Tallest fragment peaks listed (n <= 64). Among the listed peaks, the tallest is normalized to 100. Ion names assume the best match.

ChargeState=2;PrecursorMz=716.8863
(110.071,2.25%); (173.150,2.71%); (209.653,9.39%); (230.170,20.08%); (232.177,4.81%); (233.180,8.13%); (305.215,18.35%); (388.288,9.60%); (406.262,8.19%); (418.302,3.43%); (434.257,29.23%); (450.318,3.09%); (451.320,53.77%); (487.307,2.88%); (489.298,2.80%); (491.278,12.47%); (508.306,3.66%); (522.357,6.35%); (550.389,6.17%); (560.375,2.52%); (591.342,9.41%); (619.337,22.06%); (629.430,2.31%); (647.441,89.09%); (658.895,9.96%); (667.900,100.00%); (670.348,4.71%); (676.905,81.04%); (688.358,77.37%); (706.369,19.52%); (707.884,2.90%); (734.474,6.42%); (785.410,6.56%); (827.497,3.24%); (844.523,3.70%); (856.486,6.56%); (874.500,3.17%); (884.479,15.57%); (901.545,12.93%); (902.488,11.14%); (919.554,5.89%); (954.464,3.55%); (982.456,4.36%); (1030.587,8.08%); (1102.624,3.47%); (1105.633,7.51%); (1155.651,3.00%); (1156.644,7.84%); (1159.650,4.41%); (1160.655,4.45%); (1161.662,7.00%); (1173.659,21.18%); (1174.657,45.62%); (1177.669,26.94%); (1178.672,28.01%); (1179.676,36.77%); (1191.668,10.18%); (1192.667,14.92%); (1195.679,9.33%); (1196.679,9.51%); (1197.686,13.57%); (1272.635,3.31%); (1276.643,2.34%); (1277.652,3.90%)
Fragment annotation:
- y1 +K(+304.21), 451.32
- y2 +V, 550.39
- y3 +P, 647.44
- b1 +(+304.21)-E, 434.26
- b2 +G, 491.28
- b3 +Q, 619.34
- b6 +S(+79.97)PV, 982.46
- y3-H2O, 629.43
- y5-H3PO4, 844.52
- y6-H3PO4, 901.55
- b4-H3PO4, 688.36
- b5-H3PO4, 785.41
- b6-H3PO4, 884.48
- a1, 406.26
- a3, 591.34
- a6, 954.46
- parent-H3PO4^2, 667.90
- parent-H2O^2, 707.88
- tag ion, 305.22
Proposed sequence: (+304.21)-EGQS(+79.97)PVK(+304.21)
Estimated confidence: 0.99
Molecular formula: C47[13C]14H104N11[15N]4O21P | Calculated mass: 1431.7620 Da | Mass error: -2.8 ppm | Share of listed intensity explained: 49% | Protein's organism: Homo sapiens | Cleavage: one end was not made by the enzyme

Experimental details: The sample was taken from Homo sapiens. Recorded for this sample: strain: HEC-50B; material: cells; time: 12 days culture; extract: phosphopeptides (Fe-NTA enrichment); mixed conditions: wild type and MAPK14 knockout, 2D monolayer and 3D spheroid; fraction: 3. Digestion: trypsin. These are HCD spectra acquired on Orbitrap Exploris 480.